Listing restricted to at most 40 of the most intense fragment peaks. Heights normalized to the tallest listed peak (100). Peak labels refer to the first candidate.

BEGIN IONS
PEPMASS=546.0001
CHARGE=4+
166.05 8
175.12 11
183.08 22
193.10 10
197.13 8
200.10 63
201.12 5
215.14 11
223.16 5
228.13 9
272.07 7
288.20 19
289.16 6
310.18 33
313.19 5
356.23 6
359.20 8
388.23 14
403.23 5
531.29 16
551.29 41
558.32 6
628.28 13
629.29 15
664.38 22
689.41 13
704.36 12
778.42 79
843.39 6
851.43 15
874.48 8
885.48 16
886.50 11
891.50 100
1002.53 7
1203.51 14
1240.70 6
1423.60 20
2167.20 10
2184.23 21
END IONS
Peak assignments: 310.18 y(2) +YK, 629.29 y(5) +GFD, 1203.51 y(10), 1423.60 y(12) +GY, 272.07 b(2)-NH3, 628.28 b(5)-NH3
Plausible peptides: {"QC[Carbamidomethyl]IKDIGYDDSEKGFDYK": "possible"}
Neutral mass: 2179.971 Da

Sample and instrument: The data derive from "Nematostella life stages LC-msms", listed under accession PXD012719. The biological source of the sample is Nematostella vectensis. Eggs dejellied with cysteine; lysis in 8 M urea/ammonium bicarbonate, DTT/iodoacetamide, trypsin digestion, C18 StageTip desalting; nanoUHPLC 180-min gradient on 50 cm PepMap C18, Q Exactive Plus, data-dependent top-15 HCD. Proteins were cut into peptides with trypsin. Peaks come from MaxQuant's processed lists, in which most multiply charged fragments are given as 1+.